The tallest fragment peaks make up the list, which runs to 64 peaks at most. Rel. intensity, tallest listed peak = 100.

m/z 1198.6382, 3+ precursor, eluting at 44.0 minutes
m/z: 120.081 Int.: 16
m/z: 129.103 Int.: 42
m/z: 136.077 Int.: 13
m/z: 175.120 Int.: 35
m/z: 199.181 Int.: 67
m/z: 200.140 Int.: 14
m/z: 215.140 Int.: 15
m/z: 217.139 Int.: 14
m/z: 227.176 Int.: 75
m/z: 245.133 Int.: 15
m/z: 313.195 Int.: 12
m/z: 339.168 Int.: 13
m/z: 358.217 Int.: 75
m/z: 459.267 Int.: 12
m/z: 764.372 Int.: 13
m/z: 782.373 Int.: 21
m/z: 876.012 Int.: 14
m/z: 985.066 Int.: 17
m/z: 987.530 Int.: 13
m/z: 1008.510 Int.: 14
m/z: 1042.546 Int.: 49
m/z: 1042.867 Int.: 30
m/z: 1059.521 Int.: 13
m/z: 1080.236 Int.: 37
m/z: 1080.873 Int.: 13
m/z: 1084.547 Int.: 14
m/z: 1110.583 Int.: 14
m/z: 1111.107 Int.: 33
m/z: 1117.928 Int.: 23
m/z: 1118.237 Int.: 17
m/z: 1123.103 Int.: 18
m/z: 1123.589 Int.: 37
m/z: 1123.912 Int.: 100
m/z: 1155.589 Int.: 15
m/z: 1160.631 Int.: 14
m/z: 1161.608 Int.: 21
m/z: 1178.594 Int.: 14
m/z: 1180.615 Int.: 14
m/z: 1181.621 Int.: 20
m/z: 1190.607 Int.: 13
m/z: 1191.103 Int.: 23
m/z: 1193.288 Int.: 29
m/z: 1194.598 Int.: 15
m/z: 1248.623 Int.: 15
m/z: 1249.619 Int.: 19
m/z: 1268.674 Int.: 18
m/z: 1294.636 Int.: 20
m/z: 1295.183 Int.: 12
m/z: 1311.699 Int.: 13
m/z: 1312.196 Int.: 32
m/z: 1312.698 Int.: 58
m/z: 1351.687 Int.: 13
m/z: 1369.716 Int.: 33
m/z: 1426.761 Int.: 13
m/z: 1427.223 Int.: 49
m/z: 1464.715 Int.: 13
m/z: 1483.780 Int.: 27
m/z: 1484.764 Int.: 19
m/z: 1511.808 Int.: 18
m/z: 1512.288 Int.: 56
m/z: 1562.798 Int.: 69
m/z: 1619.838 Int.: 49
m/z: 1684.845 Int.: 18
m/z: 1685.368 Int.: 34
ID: IIMLTGLDDSSEVHDAFFLGEATSYIVKPIRR
How sure: 60%
Neutral mass: 3592.893 Da
Fragment assignments: 175.120 -> y1; 1110.583 -> y19^2; 1311.699 -> y23^2; 227.176 -> b2; 358.217 -> b3; 1059.521 -> b10; 199.181 -> a2; 120.081 -> immonium F; 136.077 -> immonium Y; 1312.196 -> y23^2+i; 1312.698 -> y23^2+2i

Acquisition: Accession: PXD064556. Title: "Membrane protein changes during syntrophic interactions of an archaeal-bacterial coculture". Organisms in this study: Nitratidesulfovibrio vulgaris str. Hildenborough and Methanococcus maripaludis S2. Experimental condition: material: whole cells; medium: CCMA medium, anaerobic, 37 °C; time: stationary phase. Proteins were proteolysed with trypsin. Fragment spectra were generated by HCD and measured on Orbitrap Exploris 480.